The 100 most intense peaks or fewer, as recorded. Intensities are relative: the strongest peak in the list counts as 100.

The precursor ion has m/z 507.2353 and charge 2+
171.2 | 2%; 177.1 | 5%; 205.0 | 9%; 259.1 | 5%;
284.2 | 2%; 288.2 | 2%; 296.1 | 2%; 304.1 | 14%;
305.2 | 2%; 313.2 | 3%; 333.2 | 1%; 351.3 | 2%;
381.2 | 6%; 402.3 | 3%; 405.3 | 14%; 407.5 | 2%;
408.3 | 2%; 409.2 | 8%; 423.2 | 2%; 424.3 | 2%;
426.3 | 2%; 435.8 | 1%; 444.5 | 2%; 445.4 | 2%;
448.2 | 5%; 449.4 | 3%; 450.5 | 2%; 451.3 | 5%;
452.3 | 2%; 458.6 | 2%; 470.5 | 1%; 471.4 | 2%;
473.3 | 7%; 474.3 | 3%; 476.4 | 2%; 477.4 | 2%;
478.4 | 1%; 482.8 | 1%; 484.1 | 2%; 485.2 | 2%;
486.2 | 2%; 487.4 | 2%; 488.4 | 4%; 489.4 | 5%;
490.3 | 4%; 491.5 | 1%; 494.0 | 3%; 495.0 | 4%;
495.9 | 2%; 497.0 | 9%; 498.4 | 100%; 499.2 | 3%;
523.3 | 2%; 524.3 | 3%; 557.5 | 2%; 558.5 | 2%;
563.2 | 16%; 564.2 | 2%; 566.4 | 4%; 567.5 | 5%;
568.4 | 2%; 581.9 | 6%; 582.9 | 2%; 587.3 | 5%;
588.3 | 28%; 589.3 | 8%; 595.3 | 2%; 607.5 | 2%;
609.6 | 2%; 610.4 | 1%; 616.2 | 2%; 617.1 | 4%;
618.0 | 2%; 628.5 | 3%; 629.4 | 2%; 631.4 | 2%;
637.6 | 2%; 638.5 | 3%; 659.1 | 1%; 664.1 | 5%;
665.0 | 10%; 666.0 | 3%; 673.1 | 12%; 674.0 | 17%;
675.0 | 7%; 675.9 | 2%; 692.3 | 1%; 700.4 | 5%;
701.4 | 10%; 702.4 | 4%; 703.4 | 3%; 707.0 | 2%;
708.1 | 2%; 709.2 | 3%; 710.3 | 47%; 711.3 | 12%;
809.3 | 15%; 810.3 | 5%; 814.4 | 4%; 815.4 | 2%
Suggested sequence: GFVFDDTGR (confidence 0.99)
PTMs: none | Elemental formula: C45H64N12O15 | Precursor mass error: -5.3 ppm | Bonds covered: 4 of 8 | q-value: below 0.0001 | Observed mass: 1012.456 Da
Matched peaks:
a2 177.1
b2 205.0
b3 304.1
y7^2+ 405.3
a4 423.2
y4 448.2
b4 451.3
b4 13C 452.3
precursor-18^2+ 498.4
y5 563.2
y5 13C 564.2
y6 710.3
y6 13C 711.3
y7 809.3
y7 13C 810.3

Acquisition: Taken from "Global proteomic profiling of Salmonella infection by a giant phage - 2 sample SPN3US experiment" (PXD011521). Cleaved with trypsin. Spectra were acquired on LTQ Orbitrap Velos. Fragment tolerance: 0.5 m/z.